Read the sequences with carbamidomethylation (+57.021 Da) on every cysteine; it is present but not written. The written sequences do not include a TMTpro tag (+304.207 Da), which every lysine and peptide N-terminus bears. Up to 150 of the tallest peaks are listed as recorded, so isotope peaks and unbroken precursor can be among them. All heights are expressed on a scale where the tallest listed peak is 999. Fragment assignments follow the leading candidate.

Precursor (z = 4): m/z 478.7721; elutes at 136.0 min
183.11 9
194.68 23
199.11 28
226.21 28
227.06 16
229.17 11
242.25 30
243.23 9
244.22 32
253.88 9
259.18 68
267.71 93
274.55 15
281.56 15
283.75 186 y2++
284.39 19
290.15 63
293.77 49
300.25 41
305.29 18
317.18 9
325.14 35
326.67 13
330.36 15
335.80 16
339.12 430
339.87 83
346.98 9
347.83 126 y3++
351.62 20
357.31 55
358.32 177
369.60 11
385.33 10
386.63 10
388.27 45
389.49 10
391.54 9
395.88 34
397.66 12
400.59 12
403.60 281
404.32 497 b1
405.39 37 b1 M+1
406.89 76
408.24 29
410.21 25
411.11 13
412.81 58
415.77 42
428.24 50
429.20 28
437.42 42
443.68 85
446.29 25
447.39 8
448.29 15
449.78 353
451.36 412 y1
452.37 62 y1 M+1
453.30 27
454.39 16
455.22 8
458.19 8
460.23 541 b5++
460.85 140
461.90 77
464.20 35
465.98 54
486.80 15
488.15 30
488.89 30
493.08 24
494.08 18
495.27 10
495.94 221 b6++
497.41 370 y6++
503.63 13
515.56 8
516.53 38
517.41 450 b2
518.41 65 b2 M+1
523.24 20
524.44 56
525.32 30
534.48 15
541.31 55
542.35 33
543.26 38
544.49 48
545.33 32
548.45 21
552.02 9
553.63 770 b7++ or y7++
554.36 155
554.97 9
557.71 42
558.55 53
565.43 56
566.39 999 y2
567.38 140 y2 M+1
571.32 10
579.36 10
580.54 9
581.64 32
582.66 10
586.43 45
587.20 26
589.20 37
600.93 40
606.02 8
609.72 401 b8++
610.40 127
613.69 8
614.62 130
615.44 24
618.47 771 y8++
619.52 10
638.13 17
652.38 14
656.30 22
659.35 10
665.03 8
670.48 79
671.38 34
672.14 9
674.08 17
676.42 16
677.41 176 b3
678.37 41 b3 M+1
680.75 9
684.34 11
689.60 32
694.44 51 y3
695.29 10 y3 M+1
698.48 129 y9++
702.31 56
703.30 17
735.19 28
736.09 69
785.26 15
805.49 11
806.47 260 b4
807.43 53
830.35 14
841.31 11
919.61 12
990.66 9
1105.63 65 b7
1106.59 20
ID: VLCELADLQDK
Probability: 0.99
Mods: only the fixed ones
Formula: C71[13C]14H144N16[15N]4O26S
From protein: T-complex protein 1 subunit alpha (TCP1, P17987)
Location: 74-84

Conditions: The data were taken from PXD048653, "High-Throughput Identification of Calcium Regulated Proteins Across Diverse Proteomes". organism=Homo sapiens. Conditions of this sample: strain: HEK293T; material: cell lysate, soluble fraction after heating; treatment: thermal gradient 42-62 °C (PISA); fraction: 3. The proteins had been digested by trypsin. Acquisition details: instrument Orbitrap Eclipse, fragmentation CID. Low-resolution MS/MS; allow 0.5 m/z on fragment masses.